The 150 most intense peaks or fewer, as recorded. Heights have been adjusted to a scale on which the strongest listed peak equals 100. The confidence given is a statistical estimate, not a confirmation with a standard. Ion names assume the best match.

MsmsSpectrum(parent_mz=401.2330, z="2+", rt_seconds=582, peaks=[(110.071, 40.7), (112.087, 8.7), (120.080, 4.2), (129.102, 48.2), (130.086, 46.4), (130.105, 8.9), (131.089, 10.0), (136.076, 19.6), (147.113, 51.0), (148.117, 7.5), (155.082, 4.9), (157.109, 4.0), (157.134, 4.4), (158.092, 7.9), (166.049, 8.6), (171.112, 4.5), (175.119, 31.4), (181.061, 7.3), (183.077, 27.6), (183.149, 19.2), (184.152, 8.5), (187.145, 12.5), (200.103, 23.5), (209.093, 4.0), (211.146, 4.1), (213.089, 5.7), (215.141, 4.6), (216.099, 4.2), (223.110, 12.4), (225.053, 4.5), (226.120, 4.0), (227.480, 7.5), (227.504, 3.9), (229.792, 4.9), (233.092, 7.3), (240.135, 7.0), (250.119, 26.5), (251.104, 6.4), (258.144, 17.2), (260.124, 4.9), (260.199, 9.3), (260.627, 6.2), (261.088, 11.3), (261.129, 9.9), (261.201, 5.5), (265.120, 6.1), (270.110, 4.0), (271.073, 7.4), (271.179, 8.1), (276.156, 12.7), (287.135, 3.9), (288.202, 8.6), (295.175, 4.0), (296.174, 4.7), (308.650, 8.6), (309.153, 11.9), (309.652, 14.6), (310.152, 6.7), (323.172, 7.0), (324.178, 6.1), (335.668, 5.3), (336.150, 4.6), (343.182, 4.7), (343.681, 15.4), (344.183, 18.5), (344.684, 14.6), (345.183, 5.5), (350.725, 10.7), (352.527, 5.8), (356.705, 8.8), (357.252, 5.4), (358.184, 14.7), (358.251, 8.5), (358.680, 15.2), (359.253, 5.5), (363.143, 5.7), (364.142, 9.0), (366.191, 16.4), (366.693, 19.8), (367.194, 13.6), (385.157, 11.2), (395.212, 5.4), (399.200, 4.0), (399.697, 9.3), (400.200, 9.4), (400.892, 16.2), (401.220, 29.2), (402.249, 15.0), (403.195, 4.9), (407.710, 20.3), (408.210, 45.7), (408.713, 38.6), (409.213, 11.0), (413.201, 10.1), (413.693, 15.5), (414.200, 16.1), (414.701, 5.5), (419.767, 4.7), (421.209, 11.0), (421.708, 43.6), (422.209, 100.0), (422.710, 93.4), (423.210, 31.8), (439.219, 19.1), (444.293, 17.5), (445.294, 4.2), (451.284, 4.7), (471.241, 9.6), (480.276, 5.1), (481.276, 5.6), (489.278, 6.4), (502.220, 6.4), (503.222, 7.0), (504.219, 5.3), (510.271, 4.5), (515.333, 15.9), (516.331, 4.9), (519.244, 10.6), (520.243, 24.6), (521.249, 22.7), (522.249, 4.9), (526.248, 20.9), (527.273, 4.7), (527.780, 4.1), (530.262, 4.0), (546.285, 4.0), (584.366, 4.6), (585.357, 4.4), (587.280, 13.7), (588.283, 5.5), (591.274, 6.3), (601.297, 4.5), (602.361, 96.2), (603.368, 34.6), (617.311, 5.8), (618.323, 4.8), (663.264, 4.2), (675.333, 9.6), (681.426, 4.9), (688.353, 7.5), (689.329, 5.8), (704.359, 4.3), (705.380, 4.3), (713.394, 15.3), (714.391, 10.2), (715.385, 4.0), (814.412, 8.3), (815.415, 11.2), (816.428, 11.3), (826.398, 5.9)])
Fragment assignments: 112.087 imm R-NH3, 157.109 y1-H2O, 158.092 y1-NH3, 175.119 y1, 183.077 b2-NH3, 200.103 b2, 270.110 b3-NH3, 271.179 y2-NH3, 287.135 b3, 288.202 y2, 356.705 y7-H2O++, 444.293 y4, 445.294 y4 isotope, 515.333 y5, 516.331 y5 isotope, 602.361 y6, 603.368 y6 isotope, 713.394 y7-NH3, 714.391 y7-NH3 isotope
First choice: AQSAGVIR (firm)
PTMs: none | Mass error: +1.2 ppm | Bond coverage: 5 of 7 | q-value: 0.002 | Neutral mass: 800.451 Da

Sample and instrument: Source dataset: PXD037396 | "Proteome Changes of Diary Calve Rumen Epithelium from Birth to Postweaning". The sample material stems from Bos taurus. The sample: strain: Holstein; material: rumen epithelium. The peptides come from proteins digested with trypsin. Data were collected with HCD fragmentation on Q Exactive HF.